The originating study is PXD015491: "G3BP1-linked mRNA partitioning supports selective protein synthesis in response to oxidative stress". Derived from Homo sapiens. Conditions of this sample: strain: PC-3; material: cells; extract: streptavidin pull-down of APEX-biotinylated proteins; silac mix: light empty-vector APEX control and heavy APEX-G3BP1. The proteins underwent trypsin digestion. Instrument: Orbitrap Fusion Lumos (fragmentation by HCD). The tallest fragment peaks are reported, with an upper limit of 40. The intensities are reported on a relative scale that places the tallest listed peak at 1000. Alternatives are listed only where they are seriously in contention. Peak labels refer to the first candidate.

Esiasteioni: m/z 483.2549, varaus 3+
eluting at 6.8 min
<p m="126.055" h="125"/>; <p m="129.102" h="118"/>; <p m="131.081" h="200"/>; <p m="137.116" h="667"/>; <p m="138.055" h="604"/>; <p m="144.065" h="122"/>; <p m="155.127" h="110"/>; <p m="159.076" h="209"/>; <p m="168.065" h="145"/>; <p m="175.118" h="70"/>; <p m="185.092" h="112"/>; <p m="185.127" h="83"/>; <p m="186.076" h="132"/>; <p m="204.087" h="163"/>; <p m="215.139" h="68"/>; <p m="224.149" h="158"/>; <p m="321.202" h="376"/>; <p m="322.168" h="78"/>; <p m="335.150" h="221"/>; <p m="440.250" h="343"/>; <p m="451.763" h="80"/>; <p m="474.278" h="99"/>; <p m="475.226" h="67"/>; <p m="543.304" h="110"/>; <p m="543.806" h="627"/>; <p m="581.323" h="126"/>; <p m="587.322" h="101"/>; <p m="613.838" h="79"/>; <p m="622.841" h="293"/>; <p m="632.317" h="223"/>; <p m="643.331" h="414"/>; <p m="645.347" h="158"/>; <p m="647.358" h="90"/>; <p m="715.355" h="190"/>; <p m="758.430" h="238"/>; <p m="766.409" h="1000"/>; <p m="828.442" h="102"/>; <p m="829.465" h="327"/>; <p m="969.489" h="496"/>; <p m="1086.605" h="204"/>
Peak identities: no ion series assigned
Best candidate: unassigned
Precursor neutral mass: 1446.743 Da